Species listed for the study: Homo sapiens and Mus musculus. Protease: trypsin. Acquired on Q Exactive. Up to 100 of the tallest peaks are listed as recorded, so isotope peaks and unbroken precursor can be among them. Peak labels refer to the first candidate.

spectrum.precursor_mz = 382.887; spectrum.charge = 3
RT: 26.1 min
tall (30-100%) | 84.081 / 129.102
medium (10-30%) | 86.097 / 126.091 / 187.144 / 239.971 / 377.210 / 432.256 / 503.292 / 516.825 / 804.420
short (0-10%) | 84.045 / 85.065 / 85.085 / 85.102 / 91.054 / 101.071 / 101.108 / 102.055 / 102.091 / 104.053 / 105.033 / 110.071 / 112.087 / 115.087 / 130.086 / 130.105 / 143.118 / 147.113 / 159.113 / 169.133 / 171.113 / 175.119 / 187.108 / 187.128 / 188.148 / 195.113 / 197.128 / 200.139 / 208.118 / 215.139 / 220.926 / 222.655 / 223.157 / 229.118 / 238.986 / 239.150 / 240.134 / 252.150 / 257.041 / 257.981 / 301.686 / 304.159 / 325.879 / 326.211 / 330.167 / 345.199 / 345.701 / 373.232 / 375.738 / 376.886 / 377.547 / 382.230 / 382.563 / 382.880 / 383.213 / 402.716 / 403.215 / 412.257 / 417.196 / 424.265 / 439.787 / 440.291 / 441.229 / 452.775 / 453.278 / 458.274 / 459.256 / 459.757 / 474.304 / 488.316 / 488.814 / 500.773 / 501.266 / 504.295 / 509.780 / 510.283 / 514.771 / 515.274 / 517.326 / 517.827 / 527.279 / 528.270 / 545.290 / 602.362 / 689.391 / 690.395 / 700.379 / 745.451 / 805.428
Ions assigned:
84.081,imm(K-NH3)
503.292,y4
86.097,imm(L/I)
804.420,y7
432.256,y3
377.210,prec-NH3³⁺
509.780,y9²⁺
345.199,y6²⁺
175.119,y1
689.391,y6
304.159,y2
504.295,y4 M+1
805.428,y7 M+1
510.283,y9²⁺ M+1
402.716,y7²⁺
84.045,imm(E-H2O)
545.290,b5
377.547,prec-NH3³⁺ M+1
459.256,y8²⁺
252.150,y4²⁺
459.757,y8²⁺ M+1
85.085,imm(K-NH3) M+1
602.362,y5
345.701,y6²⁺ M+1
528.270,b5-NH3
403.215,y7²⁺ M+1
690.395,y6 M+1
101.108,a1
527.279,b5-H2O
376.886,prec-H2O³⁺
330.167,int. TLD
102.055,imm(E)
500.773,y9-H2O²⁺
417.196,int. TLDS
501.266,y9-NH3²⁺
301.686,y5²⁺
208.118,y3-NH3²⁺
441.229,b4-NH3
112.087,imm(R-NH3)
Peptide: KTLDSVAKER
Est. probability: 0.99
Not ruled out: nothing close
Formula: C48H87N15O17
Theoretical neutral mass: 1145.6404 Da
Explained intensity: 51%
Backbone bonds with an ion: 9 of 9
Order not shown by the fragments: none